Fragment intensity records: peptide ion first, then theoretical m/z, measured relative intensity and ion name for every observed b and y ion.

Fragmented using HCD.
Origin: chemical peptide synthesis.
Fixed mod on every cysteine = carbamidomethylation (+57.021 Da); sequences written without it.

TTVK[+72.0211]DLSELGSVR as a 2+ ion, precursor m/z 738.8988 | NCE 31
175.119 43 y1
203.103 40 b2
274.187 6 y2
361.219 4 y3
409.219 1 b7 2+
502.287 26 b4
558.793 3 b10 2+
588.317 10 y10 2+
617.314 6 b5
660.367 13 y6
747.400 53 y7
860.484 27 y8
975.511 100 y9
1059.557 57 b9
1175.627 56 y10
1203.610 11 b11
1274.695 13 y11
1375.743 4 y12

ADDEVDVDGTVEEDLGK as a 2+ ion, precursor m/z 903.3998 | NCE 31
147.113 30 y1
187.071 5 b2
204.134 64 y2
302.098 12 b3
317.218 22 y3
432.245 30 y4
530.209 7 b5
561.288 33 y5
645.236 3 b6
690.330 25 y6
789.399 29 y7
890.447 14 y8
947.468 70 y9
1062.495 100 y10
1161.563 25 y11
1276.590 58 y12

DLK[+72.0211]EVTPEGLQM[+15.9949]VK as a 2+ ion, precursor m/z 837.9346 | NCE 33
147.113 27 y1
229.118 23 b2
246.181 4 y2
393.217 11 y3
429.234 100 b3
521.275 8 y4
558.277 29 b4
691.381 8 y6
917.476 61 y8
1018.524 29 y9
1117.592 10 y10
1246.635 10 y11